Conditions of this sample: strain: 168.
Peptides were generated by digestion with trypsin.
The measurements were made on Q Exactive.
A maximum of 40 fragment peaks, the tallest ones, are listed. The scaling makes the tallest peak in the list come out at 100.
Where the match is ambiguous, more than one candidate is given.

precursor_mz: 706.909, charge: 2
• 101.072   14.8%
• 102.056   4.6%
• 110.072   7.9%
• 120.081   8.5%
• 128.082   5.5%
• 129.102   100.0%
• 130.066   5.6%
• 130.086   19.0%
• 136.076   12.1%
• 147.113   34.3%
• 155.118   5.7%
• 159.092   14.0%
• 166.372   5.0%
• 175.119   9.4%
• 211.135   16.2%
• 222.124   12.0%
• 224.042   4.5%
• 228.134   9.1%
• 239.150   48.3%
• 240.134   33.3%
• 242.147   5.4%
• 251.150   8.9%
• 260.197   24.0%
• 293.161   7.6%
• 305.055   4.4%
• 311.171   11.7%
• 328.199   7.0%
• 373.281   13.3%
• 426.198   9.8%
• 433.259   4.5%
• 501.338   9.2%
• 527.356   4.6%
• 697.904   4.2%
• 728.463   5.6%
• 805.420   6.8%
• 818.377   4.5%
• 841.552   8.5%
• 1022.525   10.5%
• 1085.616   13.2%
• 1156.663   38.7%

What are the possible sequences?
QKADELNLQILK [confident]

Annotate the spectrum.
- 147.11: y1
- 260.20: y2
- 373.28: y3
- 501.34: y4
- 728.46: y6
- 841.55: y7
- 1085.62: y9
- 1156.66: y10
- 328.20: b3
- 129.10: y1-H2O
- 130.09: y1-NH3
- 239.15: b2-H2O
- 240.13: b2-NH3
- 311.17: b3-NH3
- 426.20: b4-NH3
- 1022.53: b9-H2O
- 101.07: a1
- 697.90: precursor-H2O²⁺
- 228.13: int LN
- 102.06: immonium E

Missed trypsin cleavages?
It contains 1, located after K2.

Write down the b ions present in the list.
b3.